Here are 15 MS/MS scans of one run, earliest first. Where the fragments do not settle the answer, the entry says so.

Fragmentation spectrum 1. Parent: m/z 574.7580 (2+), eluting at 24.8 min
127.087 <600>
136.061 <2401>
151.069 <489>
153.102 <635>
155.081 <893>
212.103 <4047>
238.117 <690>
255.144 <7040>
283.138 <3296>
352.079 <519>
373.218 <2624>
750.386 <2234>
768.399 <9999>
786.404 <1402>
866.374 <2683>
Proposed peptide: GPGAPAASS(+79.97)PTR
Chance of being right: 70%
Close rivals: GPGAPAAS(+79.97)SPTR (20%)
The fragments leave the site open.
Labelled peaks under the best match:
- y3, 373.218
- y8, 866.374
- b2, 155.081
- b3, 212.103
- b4, 283.138
- y8-H3PO4, 768.399
- a2, 127.087
- a4, 255.144

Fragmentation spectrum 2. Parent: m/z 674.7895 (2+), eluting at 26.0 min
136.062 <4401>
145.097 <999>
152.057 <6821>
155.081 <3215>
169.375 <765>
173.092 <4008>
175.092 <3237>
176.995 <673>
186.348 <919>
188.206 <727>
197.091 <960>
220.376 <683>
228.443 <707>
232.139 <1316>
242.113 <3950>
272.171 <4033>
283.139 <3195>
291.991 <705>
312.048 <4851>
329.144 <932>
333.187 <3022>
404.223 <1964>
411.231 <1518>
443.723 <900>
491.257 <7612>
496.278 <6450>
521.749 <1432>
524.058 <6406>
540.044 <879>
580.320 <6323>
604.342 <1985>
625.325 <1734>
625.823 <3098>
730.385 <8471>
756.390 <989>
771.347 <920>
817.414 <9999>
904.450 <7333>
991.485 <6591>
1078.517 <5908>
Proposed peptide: ATSSSSGS(+79.97)LSATGR
Chance of being right: 90%
Close rivals: ATSSSS(+79.97)GSLSATGR (5%)
The fragments leave the site open.
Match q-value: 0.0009
Labelled peaks under the best match:
- y2, 232.139
- y3, 333.187
- y4, 404.223
- y5, 491.257
- y6, 604.342
- y7, 771.347
- b2, 173.092
- y8-H3PO4, 730.385
- y9-H3PO4, 817.414
- y10-H3PO4, 904.450
- y11-H3PO4, 991.485
- y12-H3PO4, 1078.517
- b2-H2O, 155.081
- b3-H2O, 242.113
- b4-H2O, 329.144
- a2, 145.097

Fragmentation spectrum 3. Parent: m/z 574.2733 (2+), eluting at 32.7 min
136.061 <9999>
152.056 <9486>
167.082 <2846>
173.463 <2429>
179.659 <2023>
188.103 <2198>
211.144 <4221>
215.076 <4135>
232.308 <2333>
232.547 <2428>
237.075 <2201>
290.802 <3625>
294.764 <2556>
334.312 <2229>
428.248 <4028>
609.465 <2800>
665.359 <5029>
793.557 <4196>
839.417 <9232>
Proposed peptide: LPSSPAS(+79.97)PSPK
Chance of being right: 70%
Close rivals: LPSS(+79.97)PASPSPK (15%); something unlisted (15%)
The fragments leave the site open.
Labelled peaks under the best match:
- y4, 428.248
- b2, 211.144
- y7-H3PO4, 665.359
- y9-H3PO4, 839.417

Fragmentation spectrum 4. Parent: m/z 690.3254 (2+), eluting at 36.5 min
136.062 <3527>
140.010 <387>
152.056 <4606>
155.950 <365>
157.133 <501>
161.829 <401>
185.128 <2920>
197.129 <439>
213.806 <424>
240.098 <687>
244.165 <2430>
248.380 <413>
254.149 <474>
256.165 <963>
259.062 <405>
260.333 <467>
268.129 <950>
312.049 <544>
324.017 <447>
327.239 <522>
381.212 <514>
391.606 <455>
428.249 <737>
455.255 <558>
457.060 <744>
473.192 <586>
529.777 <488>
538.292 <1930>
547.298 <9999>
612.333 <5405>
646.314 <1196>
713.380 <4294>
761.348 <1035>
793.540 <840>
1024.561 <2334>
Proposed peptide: STS(+79.97)PTLTPSPSPK
Chance of being right: 90%
Close rivals: S(+79.97)TSPTLTPSPSPK (5%)
The fragments leave the site open.
Labelled peaks under the best match:
- y2, 244.165
- y4, 428.249
- y6, 612.333
- y7, 713.380
- y10, 1024.561
- y9-H2O++, 455.255
- y11-H3PO4++, 547.298

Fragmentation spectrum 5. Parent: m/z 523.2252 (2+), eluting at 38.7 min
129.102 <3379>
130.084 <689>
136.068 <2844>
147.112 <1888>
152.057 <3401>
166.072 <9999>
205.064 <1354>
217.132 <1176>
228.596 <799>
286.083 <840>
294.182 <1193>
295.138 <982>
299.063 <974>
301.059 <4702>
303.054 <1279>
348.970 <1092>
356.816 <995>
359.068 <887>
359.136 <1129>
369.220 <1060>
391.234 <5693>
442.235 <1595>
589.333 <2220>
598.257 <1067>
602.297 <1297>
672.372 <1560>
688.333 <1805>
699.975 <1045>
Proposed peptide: M(+15.99)GAT(+79.97)PTPFK
Chance of being right: 99%
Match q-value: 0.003
Labelled peaks:
- y1, 147.112
- y2, 294.182
- y3, 391.234
- y5, 589.333
- b2, 205.064
- y1-H2O, 129.102
- y1-NH3, 130.084
- y6-H3PO4, 672.372
- b4-H3PO4, 359.136

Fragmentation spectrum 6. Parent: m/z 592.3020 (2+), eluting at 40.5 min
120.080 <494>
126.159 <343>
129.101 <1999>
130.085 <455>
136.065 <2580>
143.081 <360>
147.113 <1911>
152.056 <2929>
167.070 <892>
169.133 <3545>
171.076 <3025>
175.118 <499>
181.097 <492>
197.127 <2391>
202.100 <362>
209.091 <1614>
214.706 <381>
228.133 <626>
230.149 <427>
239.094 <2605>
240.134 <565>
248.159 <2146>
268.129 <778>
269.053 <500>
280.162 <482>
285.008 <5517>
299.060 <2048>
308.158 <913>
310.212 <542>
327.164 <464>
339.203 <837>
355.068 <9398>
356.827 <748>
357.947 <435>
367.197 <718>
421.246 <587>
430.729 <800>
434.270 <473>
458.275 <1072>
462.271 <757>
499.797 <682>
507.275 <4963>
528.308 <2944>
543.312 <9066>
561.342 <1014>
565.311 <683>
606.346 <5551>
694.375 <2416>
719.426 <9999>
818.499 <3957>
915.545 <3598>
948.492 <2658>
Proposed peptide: ST(+79.97)PVIVSATTK
Chance of being right: 85%
Close rivals: S(+79.97)TPVIVSATTK (15%)
The fragments leave the site open.
Labelled peaks under the best match:
- y1, 147.113
- y2, 248.159
- y5, 507.275
- y6, 606.346
- y7, 719.426
- y8, 818.499
- y9, 915.545
- y9++, 458.275
- b2, 269.053
- y1-H2O, 129.101
- y1-NH3, 130.085
- y2-H2O, 230.149
- y10-H3PO4++, 499.797
- b2-H3PO4, 171.076
- b3-H3PO4, 268.129
- b4-H3PO4, 367.197
- p-H3PO4++, 543.312
- internal PV-CO, 169.133
- internal PV, 197.127
- internal PVI, 310.212

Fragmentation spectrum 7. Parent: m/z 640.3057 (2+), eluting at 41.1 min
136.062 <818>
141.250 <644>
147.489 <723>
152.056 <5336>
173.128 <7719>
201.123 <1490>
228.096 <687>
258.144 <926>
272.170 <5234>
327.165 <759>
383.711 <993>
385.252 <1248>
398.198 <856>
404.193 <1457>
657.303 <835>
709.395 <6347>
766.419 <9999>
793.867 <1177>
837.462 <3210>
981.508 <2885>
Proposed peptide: SLGSAGPS(+79.97)GTLPR
Chance of being right: 80%
Close rivals: SLGSAGPSGT(+79.97)LPR (15%)
The fragments leave the site open.
Labelled peaks under the best match:
- y2, 272.170
- y3, 385.252
- y7++, 404.193
- b2, 201.123
- b3, 258.144
- y7-H3PO4, 709.395
- y8-H3PO4, 766.419
- y8-H3PO4++, 383.711
- y9-H3PO4, 837.462
- y11-H3PO4, 981.508
- b4-H2O, 327.165
- b5-H2O, 398.198
- a2, 173.128

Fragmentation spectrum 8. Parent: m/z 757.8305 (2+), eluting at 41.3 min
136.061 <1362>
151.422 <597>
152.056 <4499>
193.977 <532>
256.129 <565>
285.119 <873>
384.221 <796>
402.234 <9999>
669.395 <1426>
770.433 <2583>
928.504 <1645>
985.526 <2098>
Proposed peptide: TNS(+79.97)M(+15.99)GSATGPLPGTK
Chance of being right: 60%
Close rivals: T(+79.97)NSM(+15.99)GSATGPLPGTK (30%)
The fragments leave the site open.
Labelled peaks under the best match:
- y4, 402.234
- y7, 669.395
- y8, 770.433
- y10, 928.504
- y11, 985.526
- y4-H2O, 384.221
- b3-H3PO4, 285.119
- internal TGP, 256.129

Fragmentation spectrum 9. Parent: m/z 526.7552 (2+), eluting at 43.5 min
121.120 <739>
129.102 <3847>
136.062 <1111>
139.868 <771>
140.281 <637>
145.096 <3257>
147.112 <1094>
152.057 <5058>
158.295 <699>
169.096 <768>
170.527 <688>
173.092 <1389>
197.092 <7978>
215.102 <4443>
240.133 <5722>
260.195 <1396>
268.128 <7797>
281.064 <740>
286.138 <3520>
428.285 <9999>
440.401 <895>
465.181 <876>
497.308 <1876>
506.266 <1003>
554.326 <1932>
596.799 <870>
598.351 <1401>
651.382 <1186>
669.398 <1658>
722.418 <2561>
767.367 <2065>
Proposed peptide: (+42.01)-ATAATS(+79.97)PALK
Chance of being right: 98%
Labelled peaks:
- y1, 147.112
- y2, 260.195
- y4, 428.285
- y7, 767.367
- b2, 215.102
- b3, 286.138
- y1-H2O, 129.102
- y5-H3PO4, 497.308
- y6-H3PO4, 598.351
- b2-H2O, 197.092
- b3-H2O, 268.128
- internal TA-CO, 145.096
- internal PA, 169.096
- internal TA, 173.092

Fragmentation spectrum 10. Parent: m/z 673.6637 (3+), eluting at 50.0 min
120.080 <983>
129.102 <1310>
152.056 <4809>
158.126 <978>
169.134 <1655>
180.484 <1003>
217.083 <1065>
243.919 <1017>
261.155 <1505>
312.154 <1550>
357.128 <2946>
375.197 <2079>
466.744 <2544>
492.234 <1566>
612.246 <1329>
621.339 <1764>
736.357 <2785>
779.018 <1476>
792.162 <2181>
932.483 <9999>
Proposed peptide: LGLQEGSNNSSPVDFVNNK
Chance of being right: 90%
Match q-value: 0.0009
Labelled peaks:
- y2, 261.155
- y3, 375.197
- y5, 621.339
- y6, 736.357
- y8, 932.483
- y8++, 466.744
- y1-H2O, 129.102
- internal PVD, 312.154
- immonium F, 120.080

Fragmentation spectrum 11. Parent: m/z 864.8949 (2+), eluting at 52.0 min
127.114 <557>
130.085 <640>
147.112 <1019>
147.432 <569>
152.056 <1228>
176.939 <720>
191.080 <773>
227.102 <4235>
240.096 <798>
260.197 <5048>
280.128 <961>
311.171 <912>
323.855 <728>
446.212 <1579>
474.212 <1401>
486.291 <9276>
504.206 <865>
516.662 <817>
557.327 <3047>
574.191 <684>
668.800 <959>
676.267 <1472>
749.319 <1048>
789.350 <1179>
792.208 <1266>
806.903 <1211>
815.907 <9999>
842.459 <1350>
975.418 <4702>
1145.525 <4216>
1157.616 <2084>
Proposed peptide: (+42.01)-AS(+79.97)PGHSDLGEVAPEIK
Chance of being right: 98%
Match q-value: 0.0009
Labelled peaks:
- y1, 147.112
- y2, 260.197
- y4, 486.291
- y5, 557.327
- y8, 842.459
- y1-NH3, 130.085
- b3-H3PO4, 280.128
- b5-H3PO4, 474.212
- b7-H3PO4, 676.267
- b8-H3PO4, 789.350
- b10-H3PO4, 975.418
- b12-H3PO4, 1145.525
- p-H3PO4++, 815.907
- internal PE, 227.102

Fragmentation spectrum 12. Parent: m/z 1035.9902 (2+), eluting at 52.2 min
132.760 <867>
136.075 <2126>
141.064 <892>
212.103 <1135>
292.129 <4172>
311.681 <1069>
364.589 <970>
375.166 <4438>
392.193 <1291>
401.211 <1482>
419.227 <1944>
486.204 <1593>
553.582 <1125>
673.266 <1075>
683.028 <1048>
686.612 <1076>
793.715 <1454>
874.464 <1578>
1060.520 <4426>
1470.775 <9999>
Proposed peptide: YQT(+79.97)QPVTLGEVEQVQSGK
Chance of being right: 90%
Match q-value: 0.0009
Labelled peaks:
- y4, 419.227
- y8, 874.464
- y10, 1060.520
- y14, 1470.775
- b2, 292.129
- y4-H2O, 401.211
- b3-H3PO4, 375.166
- immonium Y, 136.075

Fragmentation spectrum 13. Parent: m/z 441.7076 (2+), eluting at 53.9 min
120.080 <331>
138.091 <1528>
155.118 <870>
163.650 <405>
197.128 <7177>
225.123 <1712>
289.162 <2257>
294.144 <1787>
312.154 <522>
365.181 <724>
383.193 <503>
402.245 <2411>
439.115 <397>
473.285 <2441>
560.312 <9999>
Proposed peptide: (+42.01)-S(+79.97)ISALGGR
Chance of being right: 98%
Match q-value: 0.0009
Labelled peaks:
- y3, 289.162
- y4, 402.245
- y5, 473.285
- y6, 560.312
- b2-H3PO4, 225.123
- b3-H3PO4, 312.154
- b4-H3PO4, 383.193

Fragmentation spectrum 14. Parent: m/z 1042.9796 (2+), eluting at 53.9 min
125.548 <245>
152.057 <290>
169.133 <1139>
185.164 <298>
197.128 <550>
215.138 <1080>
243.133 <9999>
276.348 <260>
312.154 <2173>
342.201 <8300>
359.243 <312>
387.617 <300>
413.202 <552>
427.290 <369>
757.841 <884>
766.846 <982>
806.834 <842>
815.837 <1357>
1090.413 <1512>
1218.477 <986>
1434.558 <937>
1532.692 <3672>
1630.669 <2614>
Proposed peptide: IEVLPVDTGAGGYSGNSGS(+79.97)PK
Chance of being right: 60%
Close rivals: IEVLPVDTGAGGYSGNS(+79.97)GSPK (15%); IEVLPVDTGAGGYS(+79.97)GNSGSPK (15%)
The fragments leave the site open.
Labelled peaks under the best match:
- y11, 1090.413
- y13, 1218.477
- y15, 1434.558
- y17, 1630.669
- y17++, 815.837
- b2, 243.133
- b3, 342.201
- y17-H3PO4, 1532.692
- y17-H3PO4++, 766.846
- y17-H2O++, 806.834
- a2, 215.138
- internal PV-CO, 169.133
- internal PV, 197.128
- internal PVD, 312.154
- internal PVDT, 413.202

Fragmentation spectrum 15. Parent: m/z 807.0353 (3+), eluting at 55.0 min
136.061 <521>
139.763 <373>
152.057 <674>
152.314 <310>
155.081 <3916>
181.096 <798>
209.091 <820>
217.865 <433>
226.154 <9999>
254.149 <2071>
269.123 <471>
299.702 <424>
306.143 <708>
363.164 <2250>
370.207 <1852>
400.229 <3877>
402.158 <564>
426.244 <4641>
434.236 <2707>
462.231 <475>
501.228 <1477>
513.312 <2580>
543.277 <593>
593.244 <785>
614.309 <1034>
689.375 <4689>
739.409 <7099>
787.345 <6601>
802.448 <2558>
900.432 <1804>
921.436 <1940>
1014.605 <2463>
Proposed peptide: (-17.03)-QPPGVPNGPSSPTNES(+79.97)APELPQR
Chance of being right: 45%
Close rivals: (-17.03)-QPPGVPNGPSS(+79.97)PTNESAPELPQR (30%); (-17.03)-QPPGVPNGPS(+79.97)SPTNESAPELPQR (10%); (-17.03)-QPPGVPNGPSSPT(+79.97)NESAPELPQR (5%)
The fragments leave the site open.
Labelled peaks under the best match:
- y3, 400.229
- y4, 513.312
- y6, 739.409
- y6++, 370.207
- b2, 209.091
- b3, 306.143
- b4, 363.164
- b5, 462.231
- a2, 181.096
- a5, 434.236
- internal PGV, 254.149
- internal PNG, 269.123

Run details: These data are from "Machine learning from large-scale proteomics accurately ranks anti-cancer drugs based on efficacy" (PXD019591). The specimen is from Homo sapiens. The sample: material: cancer cell line. The proteins were cleaved with trypsin. The instrument in this experiment was Q Exactive Plus.